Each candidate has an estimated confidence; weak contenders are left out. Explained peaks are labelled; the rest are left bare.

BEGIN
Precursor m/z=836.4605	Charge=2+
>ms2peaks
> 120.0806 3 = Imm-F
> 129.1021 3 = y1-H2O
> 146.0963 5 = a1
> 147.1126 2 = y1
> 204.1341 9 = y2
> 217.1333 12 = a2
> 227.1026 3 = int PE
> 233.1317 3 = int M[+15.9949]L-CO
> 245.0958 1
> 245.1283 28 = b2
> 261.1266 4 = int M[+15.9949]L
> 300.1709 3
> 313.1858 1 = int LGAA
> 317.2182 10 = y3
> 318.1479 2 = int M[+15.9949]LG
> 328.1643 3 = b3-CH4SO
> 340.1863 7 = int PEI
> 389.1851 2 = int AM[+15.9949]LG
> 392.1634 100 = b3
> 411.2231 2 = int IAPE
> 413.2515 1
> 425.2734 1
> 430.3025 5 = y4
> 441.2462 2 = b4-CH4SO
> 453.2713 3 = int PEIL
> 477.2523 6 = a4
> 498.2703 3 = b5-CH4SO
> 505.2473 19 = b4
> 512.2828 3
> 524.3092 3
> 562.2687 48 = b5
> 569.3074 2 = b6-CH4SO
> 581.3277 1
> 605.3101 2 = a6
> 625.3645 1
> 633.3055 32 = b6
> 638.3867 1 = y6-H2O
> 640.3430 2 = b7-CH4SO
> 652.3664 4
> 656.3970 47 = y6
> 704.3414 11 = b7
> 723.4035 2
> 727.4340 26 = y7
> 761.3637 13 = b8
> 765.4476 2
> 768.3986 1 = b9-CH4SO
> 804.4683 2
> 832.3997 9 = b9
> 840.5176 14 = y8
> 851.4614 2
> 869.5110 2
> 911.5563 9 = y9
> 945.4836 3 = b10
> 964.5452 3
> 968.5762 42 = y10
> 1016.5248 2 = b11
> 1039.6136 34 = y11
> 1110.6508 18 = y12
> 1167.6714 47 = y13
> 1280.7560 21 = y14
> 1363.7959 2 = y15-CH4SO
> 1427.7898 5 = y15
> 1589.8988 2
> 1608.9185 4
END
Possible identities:
1. [+26.0157]-FAM[+15.9949]LGAAGAIAPEILGK 90%
Modified residues: an acetaldehyde adduct on the N-terminus and oxidation on M3 | Monoisotopic mass: 1670.9066 Da | Precursor error: -0.1 ppm | Share of listed intensity explained: 94% | Bonds covered: 14 of 16 | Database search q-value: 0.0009 | Stretches of unproven order: F1-A2, P12-E13

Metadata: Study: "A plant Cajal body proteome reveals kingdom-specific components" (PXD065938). Sample origin: Nicotiana benthamiana. For digestion, trypsin was used. The peak lists were processed by MaxQuant, which moves fragments of known charge to their 1+ m/z.